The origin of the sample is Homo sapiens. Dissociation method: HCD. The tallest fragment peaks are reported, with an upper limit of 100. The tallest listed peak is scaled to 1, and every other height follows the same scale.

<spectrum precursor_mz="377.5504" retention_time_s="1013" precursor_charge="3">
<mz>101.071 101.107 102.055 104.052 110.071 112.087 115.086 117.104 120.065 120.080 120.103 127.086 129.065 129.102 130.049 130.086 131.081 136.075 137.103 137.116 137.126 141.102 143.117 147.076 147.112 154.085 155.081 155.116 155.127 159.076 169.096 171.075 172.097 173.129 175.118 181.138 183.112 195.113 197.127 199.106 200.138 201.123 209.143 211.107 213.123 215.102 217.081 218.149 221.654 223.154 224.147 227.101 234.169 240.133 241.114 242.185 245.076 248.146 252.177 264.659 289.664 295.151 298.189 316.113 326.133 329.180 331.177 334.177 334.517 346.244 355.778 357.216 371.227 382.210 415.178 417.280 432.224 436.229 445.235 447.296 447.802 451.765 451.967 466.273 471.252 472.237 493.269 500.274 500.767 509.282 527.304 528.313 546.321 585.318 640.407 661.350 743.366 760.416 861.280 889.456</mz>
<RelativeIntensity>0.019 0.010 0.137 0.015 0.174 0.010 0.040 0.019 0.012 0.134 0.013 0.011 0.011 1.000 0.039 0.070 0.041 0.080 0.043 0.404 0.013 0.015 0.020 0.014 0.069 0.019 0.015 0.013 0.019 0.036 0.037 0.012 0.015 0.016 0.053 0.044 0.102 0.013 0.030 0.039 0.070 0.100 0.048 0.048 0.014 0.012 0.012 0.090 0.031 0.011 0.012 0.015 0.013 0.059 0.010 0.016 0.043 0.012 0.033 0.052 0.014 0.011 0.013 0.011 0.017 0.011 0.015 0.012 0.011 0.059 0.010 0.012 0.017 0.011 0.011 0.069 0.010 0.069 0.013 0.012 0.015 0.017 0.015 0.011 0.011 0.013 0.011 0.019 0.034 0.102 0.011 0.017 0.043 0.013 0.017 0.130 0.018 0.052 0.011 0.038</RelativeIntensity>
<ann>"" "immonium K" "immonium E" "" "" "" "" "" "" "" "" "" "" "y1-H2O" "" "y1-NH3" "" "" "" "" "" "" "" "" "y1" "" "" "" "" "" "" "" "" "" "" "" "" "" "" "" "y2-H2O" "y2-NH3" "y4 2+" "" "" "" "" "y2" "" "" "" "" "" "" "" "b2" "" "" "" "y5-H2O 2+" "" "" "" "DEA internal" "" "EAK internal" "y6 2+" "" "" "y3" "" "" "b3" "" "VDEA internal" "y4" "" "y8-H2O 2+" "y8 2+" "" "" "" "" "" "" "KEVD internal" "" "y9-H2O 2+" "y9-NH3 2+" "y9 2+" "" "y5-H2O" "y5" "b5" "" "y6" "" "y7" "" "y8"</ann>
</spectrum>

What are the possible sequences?
IKEVDEAKAK
Chance of being right: 99%

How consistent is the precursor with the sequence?
theoretical_mz=377.5520; error=-4.3 ppm.

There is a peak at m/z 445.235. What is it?
The peak at m/z 445.235 is the ion y8 2+, which here means the last 8 residues (EVDEAKAK), charge 2+.

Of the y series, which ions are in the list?
y1, y2, y3, y4, y5, y6, y7, y8 and y9.

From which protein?
Calpastatin (CAST, P20810), residues 312 to 321.